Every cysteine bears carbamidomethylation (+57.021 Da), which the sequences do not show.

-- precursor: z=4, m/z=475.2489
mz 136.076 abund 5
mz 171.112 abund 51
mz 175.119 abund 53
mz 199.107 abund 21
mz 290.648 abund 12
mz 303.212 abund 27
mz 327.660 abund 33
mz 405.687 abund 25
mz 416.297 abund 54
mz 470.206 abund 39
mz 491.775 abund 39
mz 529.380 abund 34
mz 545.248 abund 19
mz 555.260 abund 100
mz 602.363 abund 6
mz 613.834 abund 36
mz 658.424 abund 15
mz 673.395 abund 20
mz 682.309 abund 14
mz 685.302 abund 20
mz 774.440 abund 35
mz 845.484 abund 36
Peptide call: GREMAHQELGMELLKR (prob. 0.99)
Modifications: none
Chemical formula: C79H136N26O24S2
Theoretical neutral mass: 1896.9662 Da
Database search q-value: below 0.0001
Annotated peaks: b10²⁺ at 555.260, y3 at 416.297, y1 at 175.119, LG internal at 171.112, b8²⁺ at 470.206, y4 at 529.380, y2 at 303.212, b7²⁺ at 405.687, b12²⁺ at 685.302, b5 at 545.248, y5 at 658.424, b6 at 682.309

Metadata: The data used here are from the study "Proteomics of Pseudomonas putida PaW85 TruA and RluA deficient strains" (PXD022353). The sample was sourced from Pseudomonas putida KT2440. Sample conditions: strain: PaW85 (KT2440 isogenic); material: whole cells; genotype: wild type; medium: M9 glucose + casamino acids; time: mid-log phase. Proteolysis was carried out with trypsin. Measurements were performed with LTQ Orbitrap XL as the instrument.